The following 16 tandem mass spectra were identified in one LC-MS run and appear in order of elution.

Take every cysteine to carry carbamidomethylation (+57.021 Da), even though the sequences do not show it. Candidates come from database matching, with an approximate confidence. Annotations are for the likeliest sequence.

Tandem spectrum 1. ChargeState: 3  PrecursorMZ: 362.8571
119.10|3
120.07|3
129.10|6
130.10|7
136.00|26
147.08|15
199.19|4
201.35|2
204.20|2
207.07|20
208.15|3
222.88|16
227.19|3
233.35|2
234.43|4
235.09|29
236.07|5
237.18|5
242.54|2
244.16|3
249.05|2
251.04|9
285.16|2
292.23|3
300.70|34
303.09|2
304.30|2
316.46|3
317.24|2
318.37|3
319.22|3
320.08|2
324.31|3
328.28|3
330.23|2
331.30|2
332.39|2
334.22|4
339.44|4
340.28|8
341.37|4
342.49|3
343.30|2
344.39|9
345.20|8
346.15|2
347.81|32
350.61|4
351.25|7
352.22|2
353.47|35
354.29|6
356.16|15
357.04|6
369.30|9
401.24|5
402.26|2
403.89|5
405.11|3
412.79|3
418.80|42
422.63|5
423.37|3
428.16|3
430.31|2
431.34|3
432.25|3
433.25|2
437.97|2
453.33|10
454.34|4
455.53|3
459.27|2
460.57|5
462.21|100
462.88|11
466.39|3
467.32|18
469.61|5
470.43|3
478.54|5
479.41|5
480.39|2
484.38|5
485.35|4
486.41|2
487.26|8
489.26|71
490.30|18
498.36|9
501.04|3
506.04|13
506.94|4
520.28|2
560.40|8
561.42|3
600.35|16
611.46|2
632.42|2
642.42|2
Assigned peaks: y1+ +K at 147.08, y5+ at 600.35, y5++ at 300.70, y6++ +H at 369.30, y7++ +V at 418.80, y8++ +S at 462.21, b2+ +YS at 251.04, b4+ +VH at 487.26, y3-H2O+ at 356.16, y8-H2O++ at 453.33, b4-H2O++ at 235.09, Y immonium at 136.00
Leading candidate: YSVHPEQVK (confidence 99%)

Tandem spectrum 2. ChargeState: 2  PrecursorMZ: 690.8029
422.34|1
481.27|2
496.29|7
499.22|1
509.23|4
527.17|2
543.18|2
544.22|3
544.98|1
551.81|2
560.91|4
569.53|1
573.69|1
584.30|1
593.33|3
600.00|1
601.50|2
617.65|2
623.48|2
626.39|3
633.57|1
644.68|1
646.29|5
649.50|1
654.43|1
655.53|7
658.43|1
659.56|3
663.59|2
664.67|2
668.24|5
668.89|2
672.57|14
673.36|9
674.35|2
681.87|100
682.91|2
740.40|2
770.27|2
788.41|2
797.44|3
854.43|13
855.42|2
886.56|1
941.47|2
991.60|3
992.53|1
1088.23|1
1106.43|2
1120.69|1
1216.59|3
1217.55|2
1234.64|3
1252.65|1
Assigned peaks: y5+ at 593.33, y6+ +F at 740.40, y7+ +G at 797.44, y8+ +G at 854.43, y9+ +H at 991.60, y9++ at 496.29, y10++ +E at 560.91, y11++ +M at 626.39, b4+ at 527.17, y10-H2O++ at 551.81, b4-H2O+ at 509.23, b7-H2O+ at 770.27, b9-H2O+ at 941.47, b11-H2O+ at 1216.59, p-H2O++ at 681.87, y8+ iso1 at 855.42, y9+ iso1 at 992.53
Leading candidate: EMEHGGFGNFQK (confidence 99%)

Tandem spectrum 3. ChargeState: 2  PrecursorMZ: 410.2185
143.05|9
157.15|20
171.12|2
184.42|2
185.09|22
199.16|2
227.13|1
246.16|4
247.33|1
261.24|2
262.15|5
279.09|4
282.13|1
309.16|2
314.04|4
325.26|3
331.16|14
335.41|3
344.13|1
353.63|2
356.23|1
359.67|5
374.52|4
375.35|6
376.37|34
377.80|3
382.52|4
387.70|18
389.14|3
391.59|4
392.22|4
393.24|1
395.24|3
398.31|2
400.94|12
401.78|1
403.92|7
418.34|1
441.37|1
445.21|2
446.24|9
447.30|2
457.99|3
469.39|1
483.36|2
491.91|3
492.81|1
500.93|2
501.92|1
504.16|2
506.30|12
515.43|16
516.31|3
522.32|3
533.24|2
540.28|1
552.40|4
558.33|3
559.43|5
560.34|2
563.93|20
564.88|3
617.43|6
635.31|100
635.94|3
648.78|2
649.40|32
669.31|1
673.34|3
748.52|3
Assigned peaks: y2+ +DK at 262.15, y4+ +ML at 506.30, y5+ +E at 635.31, y6+ +L at 748.52, b2+ +AL at 185.09, b4+ +EM at 445.21, b5+ +L at 558.33, b6+ +D at 673.34, a2+ at 157.15
Leading candidate: ALEMLDK (confidence 99%)

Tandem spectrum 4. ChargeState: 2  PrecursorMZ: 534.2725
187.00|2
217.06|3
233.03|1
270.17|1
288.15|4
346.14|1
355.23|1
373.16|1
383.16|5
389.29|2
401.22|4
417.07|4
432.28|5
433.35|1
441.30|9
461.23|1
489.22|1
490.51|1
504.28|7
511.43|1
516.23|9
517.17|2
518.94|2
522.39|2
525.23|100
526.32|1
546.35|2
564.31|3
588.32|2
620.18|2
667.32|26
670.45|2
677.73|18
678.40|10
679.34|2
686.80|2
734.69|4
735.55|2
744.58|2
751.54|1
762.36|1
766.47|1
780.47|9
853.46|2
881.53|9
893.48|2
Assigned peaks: y3+ +TIR at 389.29, y4+ +D at 504.28, y5+ +Y at 667.32, y6+ +L at 780.47, y7+ +T at 881.53, y7++ at 441.30, b4+ at 401.22, b5+ +Y at 564.31, y7-H2O++ at 432.28, b4-H2O+ at 383.16, b5-H2O+ at 546.35, p-H2O++ at 525.23
Leading candidate: GETLYDTIR (confidence 99%)

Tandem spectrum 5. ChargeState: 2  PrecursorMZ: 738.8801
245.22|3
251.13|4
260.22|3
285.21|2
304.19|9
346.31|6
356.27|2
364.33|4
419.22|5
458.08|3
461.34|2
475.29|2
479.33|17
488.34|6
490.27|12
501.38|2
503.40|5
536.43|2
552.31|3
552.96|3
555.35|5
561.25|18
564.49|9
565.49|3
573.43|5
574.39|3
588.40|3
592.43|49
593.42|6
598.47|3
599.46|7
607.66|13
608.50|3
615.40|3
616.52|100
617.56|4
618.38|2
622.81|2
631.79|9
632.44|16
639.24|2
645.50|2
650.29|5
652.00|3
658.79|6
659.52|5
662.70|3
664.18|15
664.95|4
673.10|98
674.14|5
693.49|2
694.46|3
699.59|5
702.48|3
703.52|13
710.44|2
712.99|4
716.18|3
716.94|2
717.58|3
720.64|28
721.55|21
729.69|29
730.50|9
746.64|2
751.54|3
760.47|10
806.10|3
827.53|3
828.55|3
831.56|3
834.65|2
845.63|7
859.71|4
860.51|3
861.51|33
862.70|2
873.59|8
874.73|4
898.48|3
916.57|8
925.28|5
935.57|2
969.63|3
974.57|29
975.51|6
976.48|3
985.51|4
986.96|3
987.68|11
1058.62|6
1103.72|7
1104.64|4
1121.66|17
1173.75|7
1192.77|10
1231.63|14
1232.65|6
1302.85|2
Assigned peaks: y2+ +ER at 304.19, y3+ +D at 419.22, y4+ +A at 490.27, y5+ +A at 561.25, y6+ +A at 632.44, y7+ +Q at 760.47, y8+ +T at 861.51, y9+ +L at 974.57, y10+ +F at 1121.66, y11+ +A at 1192.77, b3+ +VGQ at 285.21, b4+ +A at 356.27, b5+ +F at 503.40, b6+ +L at 616.52, b7+ +T at 717.58, b8+ +Q at 845.63, b9+ +A at 916.57, b10+ +A at 987.68, b11+ +A at 1058.62, b12+ +D at 1173.75, y6-NH3+ at 615.40, y10-H2O+ at 1103.72, b6-H2O+ at 598.47, b6-NH3+ at 599.46, b8-H2O+ at 827.53, b9-H2O+ at 898.48, b10-H2O+ at 969.63, a5+ at 475.29, b6+ iso1 at 617.56, y8+ iso1 at 862.70, y9+ iso1 at 975.51
Leading candidate: VGQAFLTQAAADER (confidence 90%)

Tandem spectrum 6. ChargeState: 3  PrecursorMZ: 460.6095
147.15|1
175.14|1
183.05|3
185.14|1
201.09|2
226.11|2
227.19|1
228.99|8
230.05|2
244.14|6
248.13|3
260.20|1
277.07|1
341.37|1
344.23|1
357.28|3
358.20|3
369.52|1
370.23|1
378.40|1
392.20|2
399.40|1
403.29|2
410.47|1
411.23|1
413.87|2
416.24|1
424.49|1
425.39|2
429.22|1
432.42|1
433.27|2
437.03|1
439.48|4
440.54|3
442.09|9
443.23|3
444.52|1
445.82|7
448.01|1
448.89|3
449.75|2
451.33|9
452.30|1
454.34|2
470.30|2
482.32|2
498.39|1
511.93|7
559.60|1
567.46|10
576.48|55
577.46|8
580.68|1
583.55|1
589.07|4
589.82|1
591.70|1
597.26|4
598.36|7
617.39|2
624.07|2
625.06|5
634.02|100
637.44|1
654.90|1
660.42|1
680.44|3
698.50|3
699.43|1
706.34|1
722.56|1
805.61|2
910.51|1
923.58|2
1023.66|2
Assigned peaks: y2+ +PK at 244.14, y3+ +I at 357.28, y4+ +L at 470.30, y6+ +DI at 698.50, y9++ +VPK at 511.93, y10++ +E at 576.48, y11++ +D at 634.02, b3+ +IDE at 358.20, b9+ at 1023.66, y6-H2O+ at 680.44, y10-H2O++ at 567.46, y6+ iso1 at 699.43
Leading candidate: IDEVPKDILIPK (confidence 99%)

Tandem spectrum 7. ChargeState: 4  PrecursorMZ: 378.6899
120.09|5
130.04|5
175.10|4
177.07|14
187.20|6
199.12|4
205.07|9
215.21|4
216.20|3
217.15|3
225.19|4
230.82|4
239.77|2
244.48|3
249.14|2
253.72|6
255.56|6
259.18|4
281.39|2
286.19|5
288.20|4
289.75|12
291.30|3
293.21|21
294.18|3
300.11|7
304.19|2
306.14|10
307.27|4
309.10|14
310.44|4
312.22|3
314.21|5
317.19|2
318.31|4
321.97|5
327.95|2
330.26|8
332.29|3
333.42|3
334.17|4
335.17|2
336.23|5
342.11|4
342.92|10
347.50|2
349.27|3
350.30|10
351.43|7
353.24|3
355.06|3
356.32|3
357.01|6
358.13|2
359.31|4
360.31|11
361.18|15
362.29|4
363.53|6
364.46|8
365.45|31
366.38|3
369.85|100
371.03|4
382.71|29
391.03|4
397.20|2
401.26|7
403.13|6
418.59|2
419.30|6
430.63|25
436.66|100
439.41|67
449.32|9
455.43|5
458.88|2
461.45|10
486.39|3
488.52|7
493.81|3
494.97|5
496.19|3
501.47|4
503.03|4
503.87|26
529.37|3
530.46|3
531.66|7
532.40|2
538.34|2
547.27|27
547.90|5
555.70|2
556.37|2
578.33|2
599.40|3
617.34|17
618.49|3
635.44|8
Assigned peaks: y1+ +R at 175.10, y2+ +H at 312.22, y3+ +H at 449.32, y4+ +E at 578.33, y4++ at 289.75, y5++ +W at 382.71, y6++ +L at 439.41, y6+++ at 293.21, y7++ +E at 503.87, y8++ +S at 547.27, y8+++ at 365.45, y10+++ +TL at 436.66, b2+ +GF at 205.07, b3+ +T at 306.14, b4+ +L at 419.30, b6-H2O+ at 617.34, a2+ at 177.07, F immonium at 120.09, b6-H2O+ iso1 at 618.49
Leading candidate: GFTLSELWEHHR (confidence 99%)

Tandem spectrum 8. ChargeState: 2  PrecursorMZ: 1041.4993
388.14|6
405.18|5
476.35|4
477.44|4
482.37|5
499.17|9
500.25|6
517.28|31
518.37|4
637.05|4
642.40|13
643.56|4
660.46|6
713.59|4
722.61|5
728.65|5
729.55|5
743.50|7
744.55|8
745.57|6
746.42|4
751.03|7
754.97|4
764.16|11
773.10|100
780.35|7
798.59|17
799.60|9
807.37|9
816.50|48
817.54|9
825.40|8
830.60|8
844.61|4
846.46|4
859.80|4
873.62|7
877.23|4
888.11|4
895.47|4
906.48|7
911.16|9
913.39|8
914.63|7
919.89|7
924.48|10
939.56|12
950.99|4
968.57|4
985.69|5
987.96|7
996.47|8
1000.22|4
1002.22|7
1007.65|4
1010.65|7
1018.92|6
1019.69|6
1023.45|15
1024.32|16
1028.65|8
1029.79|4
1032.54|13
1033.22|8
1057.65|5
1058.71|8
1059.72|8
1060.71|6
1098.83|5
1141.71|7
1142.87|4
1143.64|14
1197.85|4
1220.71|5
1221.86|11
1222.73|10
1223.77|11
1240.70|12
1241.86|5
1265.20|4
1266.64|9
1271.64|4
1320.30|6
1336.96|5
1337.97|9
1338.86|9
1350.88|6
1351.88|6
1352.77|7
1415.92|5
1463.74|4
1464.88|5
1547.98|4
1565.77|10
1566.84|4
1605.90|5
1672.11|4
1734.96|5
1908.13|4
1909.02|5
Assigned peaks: y4+ at 517.28, y7+ +ALD at 816.50, y14++ at 773.10, y15++ +D at 830.60, b7+ at 825.40, b8+ +V at 924.48, b11+ +LND at 1266.64, b14+ +ALD at 1565.77, y10-NH3+ at 1141.71, y11-NH3+ at 1240.70, y14-H2O++ at 764.16, b3-H2O+ at 405.18, b7-H2O+ at 807.37, b8-H2O+ at 906.48, p-H2O++ at 1032.54, y4+ iso1 at 518.37, y7+ iso1 at 817.54, y10-NH3+ iso1 at 1142.87, y11-NH3+ iso1 at 1241.86, b14+ iso1 at 1566.84
Leading candidate: YVCDTSVVLNDALDEGRR (confidence 99%)

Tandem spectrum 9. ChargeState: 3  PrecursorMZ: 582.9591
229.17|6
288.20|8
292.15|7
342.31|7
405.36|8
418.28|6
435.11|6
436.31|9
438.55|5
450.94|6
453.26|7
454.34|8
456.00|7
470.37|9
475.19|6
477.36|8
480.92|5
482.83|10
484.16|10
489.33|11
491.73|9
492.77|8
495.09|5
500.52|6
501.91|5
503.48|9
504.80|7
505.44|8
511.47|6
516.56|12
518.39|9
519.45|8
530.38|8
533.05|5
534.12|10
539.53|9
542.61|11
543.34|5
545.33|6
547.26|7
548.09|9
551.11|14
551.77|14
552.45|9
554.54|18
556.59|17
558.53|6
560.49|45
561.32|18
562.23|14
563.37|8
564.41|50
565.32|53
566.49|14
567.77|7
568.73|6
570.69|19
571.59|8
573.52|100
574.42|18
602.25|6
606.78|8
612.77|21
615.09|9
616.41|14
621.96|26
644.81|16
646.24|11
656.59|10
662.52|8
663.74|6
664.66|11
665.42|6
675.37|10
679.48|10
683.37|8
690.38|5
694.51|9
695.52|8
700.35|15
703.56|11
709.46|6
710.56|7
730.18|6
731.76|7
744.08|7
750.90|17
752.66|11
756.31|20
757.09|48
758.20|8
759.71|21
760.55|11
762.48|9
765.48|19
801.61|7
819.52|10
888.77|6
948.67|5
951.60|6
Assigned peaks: y5+ at 489.33, y6+ +A at 560.49, y7+ +D at 675.37, y8+ +S at 762.48, y9+ +G at 819.52, y10++ +Y at 491.73, y11++ +Y at 573.52, y12++ +P at 621.96, y13++ +Y at 703.56, b2+ +LD at 229.17, b3+ +I at 342.31, b5+ +YP at 602.25, b6+ +Y at 765.48, y11-H2O++ at 564.41, y6+ iso1 at 561.32
Leading candidate: LDIYPYYGSDASAAIK (confidence 99%)

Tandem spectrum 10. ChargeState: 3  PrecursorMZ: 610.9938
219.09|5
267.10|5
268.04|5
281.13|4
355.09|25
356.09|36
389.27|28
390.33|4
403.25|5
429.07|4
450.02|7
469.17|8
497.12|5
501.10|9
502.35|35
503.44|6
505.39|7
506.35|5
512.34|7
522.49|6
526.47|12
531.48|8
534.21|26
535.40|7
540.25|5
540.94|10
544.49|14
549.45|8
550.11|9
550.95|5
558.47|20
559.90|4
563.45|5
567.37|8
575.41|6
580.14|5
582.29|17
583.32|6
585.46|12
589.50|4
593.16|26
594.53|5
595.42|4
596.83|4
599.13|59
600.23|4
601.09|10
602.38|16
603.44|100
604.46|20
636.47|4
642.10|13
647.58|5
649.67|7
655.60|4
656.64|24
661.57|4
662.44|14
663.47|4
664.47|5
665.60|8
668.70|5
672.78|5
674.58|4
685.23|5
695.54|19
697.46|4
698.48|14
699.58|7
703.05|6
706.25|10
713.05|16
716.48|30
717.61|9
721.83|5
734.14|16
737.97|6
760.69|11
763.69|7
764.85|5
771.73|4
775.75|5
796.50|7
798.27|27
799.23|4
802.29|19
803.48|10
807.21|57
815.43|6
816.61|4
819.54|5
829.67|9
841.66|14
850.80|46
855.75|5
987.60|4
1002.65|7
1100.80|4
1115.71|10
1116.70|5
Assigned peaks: y3+ +VDR at 389.27, y4+ +I at 502.35, y5+ +T at 603.44, y6+ +L at 716.48, y12++ at 706.25, y14++ +SD at 807.21, y15++ +S at 850.80, y15+++ at 567.37, b2+ +MS at 219.09, b5+ +SDL at 534.21, b6+ +K at 662.44, b9+ +PDQ at 1002.65, b10+ +L at 1115.71, b10++ at 558.47, b12++ +LT at 665.60, y6-H2O+ at 698.48, y15-H2O++ at 841.66, b10-H2O++ at 549.45, b13-H2O++ at 713.05, y10++ or y5-H2O+ at 585.46, y3+ iso1 at 390.33, y4+ iso1 at 503.44, b5+ iso1 at 535.40, y5+ iso1 at 604.46, b6+ iso1 at 663.47, y6-H2O+ iso1 at 699.58, y6+ iso1 at 717.61, b10+ iso1 at 1116.70
Leading candidate: MSSDLKPDQLLTIVDR (confidence 99%)

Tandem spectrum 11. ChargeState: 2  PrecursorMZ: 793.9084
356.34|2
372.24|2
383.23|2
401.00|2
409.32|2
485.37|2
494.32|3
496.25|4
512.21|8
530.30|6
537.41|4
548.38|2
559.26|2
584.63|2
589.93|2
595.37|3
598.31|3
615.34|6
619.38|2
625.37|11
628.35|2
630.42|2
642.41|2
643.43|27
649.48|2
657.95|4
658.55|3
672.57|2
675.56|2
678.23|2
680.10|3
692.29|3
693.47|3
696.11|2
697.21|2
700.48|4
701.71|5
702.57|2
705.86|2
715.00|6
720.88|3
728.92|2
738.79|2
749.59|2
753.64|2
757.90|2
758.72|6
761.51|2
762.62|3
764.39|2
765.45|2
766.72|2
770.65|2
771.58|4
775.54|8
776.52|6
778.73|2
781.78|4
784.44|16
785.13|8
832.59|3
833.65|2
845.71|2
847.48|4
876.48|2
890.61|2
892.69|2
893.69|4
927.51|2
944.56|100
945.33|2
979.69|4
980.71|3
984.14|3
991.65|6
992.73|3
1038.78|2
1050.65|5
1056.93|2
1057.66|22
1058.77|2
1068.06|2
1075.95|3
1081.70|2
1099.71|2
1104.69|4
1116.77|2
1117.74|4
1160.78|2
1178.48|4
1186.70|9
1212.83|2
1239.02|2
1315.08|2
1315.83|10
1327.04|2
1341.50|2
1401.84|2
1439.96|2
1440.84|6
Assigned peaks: y3+ +YVK at 409.32, y4+ +Q at 537.41, y5+ +Y at 700.48, y6+ +F at 847.48, y7+ +P at 944.56, y8+ +L at 1057.66, y9+ +E at 1186.70, y10+ +E at 1315.83, y11++ +I at 715.00, b5+ at 530.30, b6+ +L at 643.43, b9+ +PFY at 1050.65, b12+ +QYV at 1440.84, y7-NH3+ at 927.51, b6-H2O+ at 625.37, p-H2O++ at 784.44, y8+ iso1 at 1058.77
Leading candidate: SAIEELPFYQYVK (confidence 99%)

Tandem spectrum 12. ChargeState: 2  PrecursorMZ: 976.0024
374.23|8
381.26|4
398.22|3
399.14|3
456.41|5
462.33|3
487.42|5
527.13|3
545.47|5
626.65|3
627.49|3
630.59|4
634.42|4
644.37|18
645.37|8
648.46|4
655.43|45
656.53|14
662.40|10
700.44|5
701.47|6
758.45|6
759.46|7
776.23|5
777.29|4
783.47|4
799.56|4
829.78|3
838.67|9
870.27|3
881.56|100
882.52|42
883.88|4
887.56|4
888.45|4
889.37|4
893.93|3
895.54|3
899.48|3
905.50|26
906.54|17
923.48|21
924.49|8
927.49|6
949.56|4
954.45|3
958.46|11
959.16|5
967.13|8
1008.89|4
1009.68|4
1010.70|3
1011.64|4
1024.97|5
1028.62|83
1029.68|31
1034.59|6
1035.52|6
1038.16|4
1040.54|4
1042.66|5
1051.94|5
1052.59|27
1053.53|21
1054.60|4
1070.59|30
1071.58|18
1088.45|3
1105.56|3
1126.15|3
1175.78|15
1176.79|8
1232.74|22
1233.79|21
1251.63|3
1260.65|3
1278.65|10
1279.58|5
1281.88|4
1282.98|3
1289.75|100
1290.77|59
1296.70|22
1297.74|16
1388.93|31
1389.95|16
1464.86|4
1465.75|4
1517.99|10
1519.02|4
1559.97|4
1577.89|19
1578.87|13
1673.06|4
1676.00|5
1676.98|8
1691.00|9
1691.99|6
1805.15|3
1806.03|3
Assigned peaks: y3+ +LNK at 374.23, y4+ +I at 487.42, y6+ +PA at 655.43, y8+ +PE at 881.56, y9+ +F at 1028.62, y10+ +F at 1175.78, y11+ +G at 1232.74, y12+ +G at 1289.75, y13+ +V at 1388.93, y14+ +E at 1517.99, y16+ +GT at 1676.00, y16++ at 838.67, b6+ at 662.40, b9+ +GGF at 923.48, b10+ +F at 1070.59, b12+ +PE at 1296.70, b14+ +PA at 1464.86, b15+ +I at 1577.89, b16+ +L at 1691.00, y9-NH3+ at 1011.64, b6-H2O+ at 644.37, b7-H2O+ at 701.47, b8-H2O+ at 758.45, b9-H2O+ at 905.50, b10-H2O+ at 1052.59, b12-H2O+ at 1278.65, a6+ at 634.42, a9+ at 895.54, p-H2O++ at 967.13, y6+ iso1 at 656.53, y8+ iso1 at 882.52, b9-H2O+ iso1 at 906.54, b9+ iso1 at 924.49, y9+ iso1 at 1029.68, b10+ iso1 at 1071.58, y10+ iso1 at 1176.79, y11+ iso1 at 1233.79, y12+ iso1 at 1290.77, b12+ iso1 at 1297.74, y13+ iso1 at 1389.95, b14+ iso1 at 1465.75, y14+ iso1 at 1519.02, b15+ iso1 at 1578.87, b16+ iso1 at 1691.99
Leading candidate: FQGTEVGGFFPEPAILNK (confidence 99%)

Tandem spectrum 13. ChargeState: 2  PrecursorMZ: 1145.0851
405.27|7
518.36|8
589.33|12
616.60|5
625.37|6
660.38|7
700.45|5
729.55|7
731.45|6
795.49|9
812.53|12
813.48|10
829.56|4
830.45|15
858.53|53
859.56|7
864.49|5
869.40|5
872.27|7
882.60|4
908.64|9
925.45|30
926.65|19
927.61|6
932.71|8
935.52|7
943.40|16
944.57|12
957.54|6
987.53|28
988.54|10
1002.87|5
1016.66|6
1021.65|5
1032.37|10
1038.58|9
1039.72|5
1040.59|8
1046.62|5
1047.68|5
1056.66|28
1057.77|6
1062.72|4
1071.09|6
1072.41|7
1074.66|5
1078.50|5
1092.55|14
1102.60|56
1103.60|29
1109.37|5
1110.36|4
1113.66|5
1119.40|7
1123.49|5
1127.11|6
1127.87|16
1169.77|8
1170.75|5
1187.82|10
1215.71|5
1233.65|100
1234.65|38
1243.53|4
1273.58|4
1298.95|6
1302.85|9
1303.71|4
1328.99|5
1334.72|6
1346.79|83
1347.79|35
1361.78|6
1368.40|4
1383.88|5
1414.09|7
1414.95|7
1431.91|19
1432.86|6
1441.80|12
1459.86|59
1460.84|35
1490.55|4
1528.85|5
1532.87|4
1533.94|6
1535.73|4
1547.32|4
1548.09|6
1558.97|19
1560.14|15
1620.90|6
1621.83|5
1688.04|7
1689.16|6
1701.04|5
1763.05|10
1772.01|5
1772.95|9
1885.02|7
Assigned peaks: y3+ +TER at 405.27, y4+ +L at 518.36, y5+ +A at 589.33, y6+ +A at 660.38, y8+ +PT at 858.53, y9+ +E at 987.53, y10+ +D at 1102.60, y11+ +M at 1233.65, y12+ +I at 1346.79, y13+ +I at 1459.86, y14+ +V at 1558.97, y15+ +E at 1688.04, b7+ at 731.45, b8+ +V at 830.45, b9+ +I at 943.40, b10+ +I at 1056.66, b11+ +M at 1187.82, b12+ +D at 1302.85, b13+ +E at 1431.91, b14+ +P at 1528.85, b17+ +TAA at 1772.01, b18+ +L at 1885.02, y11-H2O+ at 1215.71, y13-H2O+ at 1441.80, b8-H2O+ at 812.53, b9-H2O+ at 925.45, b10-H2O+ at 1038.58, b11-H2O+ at 1169.77, y8+ iso1 at 859.56, b9+ iso1 at 944.57, y9+ iso1 at 988.54, b10+ iso1 at 1057.77, y10+ iso1 at 1103.60, y11+ iso1 at 1234.65, b12+ iso1 at 1303.71, y12+ iso1 at 1347.79, b13+ iso1 at 1432.86, y13+ iso1 at 1460.84, y14+ iso1 at 1560.14, y15+ iso1 at 1689.16
Leading candidate: ALMTNAEVIIMDEPTAALTER (confidence 90%)

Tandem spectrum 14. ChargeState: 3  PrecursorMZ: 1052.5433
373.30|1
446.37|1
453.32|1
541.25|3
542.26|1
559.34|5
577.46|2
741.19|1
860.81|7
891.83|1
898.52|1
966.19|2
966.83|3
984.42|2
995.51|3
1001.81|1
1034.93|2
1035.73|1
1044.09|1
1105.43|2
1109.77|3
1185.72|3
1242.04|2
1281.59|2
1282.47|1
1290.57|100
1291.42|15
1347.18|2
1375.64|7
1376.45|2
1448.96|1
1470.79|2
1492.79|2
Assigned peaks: y10+ at 1109.77, y17++ at 984.42, y22++ at 1290.57, y22+++ at 860.81, y23++ +I at 1347.18, y24++ +G at 1375.64, b6-H2O+ at 559.34
Leading candidate: TASFGIPLCELANWDENKPQALILTPTR (confidence 90%)

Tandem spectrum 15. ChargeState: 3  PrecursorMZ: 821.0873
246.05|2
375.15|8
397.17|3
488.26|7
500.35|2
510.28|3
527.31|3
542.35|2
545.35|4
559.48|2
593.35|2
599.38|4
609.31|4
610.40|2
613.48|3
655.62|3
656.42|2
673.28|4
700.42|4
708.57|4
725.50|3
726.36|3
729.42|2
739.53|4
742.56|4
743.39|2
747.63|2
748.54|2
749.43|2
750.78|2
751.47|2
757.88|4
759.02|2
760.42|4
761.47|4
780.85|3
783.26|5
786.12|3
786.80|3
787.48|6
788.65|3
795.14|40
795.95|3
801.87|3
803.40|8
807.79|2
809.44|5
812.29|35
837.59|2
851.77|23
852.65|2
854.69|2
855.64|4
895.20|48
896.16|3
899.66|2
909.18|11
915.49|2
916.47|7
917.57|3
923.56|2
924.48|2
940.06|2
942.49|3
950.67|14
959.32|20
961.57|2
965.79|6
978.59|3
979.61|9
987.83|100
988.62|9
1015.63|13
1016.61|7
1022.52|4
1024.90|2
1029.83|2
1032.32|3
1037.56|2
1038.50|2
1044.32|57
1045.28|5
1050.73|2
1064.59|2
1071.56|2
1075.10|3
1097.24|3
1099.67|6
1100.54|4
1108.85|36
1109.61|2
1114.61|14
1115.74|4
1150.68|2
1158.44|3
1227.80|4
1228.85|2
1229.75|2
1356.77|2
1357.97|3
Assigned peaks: y4+ at 500.35, y5+ +I at 613.48, y8+ +VFY at 1022.52, y13++ at 795.14, y14++ +I at 851.77, y15++ +S at 895.20, y16++ +Q at 959.32, y17++ +G at 987.83, y18++ +L at 1044.32, y19++ +E at 1108.85, b2+ +NM at 246.05, b3+ +E at 375.15, b4+ +L at 488.26, b5+ +G at 545.35, b6+ +Q at 673.28, b7+ +S at 760.42, b5-H2O+ at 527.31
Leading candidate: NMELGQSIPIIDQVFYITSHR (confidence 99%)

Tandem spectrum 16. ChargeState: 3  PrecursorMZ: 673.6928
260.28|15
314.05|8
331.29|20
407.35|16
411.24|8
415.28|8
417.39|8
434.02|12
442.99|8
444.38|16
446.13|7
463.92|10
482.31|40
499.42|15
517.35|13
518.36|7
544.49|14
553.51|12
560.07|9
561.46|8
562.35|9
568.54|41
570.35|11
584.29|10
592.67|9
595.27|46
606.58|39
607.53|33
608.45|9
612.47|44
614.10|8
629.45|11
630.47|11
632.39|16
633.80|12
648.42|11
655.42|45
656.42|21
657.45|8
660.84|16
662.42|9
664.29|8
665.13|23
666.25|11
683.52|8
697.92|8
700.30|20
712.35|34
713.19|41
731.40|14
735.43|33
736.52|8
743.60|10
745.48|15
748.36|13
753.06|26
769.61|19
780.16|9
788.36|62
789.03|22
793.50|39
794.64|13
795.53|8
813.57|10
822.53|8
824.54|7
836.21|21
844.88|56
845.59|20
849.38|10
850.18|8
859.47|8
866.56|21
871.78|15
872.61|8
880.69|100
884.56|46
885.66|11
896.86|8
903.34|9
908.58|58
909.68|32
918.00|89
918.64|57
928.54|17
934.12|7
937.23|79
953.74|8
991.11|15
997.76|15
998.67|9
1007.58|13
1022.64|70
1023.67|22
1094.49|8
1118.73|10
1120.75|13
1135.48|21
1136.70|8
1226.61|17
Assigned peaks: y2+ +IK at 260.28, y3+ +A at 331.29, y4+ +L at 444.38, y6+ +WY at 793.50, y7+ +D at 908.58, y8+ +N at 1022.64, y9++ +L at 568.54, y10++ +M at 633.80, y12++ +AS at 713.19, y13++ +I at 769.61, y16++ +PAE at 918.00, y17++ +A at 953.74, b5+ at 482.31, b6+ +I at 595.27, b9+ +ASM at 884.56, b9++ at 442.99, b10++ +L at 499.42, b12+ +ND at 1226.61, b12++ at 614.10, b14++ +WY at 788.36, b15++ +L at 844.88, b16++ +A at 880.69, b17++ +I at 937.23, b7-H2O+ at 648.42, b8-H2O+ at 735.43, b13-H2O++ at 697.92, b8-H2O+ iso1 at 736.52, y6+ iso1 at 794.64, b9+ iso1 at 885.66, y7+ iso1 at 909.68, y8+ iso1 at 1023.67
Leading candidate: IAPAEIASMLNDWYLAIK (confidence 99%)

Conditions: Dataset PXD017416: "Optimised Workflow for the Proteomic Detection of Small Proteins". The sample originates from Bacillus subtilis subsp. subtilis str. 168. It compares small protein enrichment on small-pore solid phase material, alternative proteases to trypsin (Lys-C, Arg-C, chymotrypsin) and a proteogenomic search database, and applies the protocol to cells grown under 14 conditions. Digestion protease: trypsin. Note that fragmentation was by CID. Fragments were measured at unit resolution, so match them within 0.5 m/z.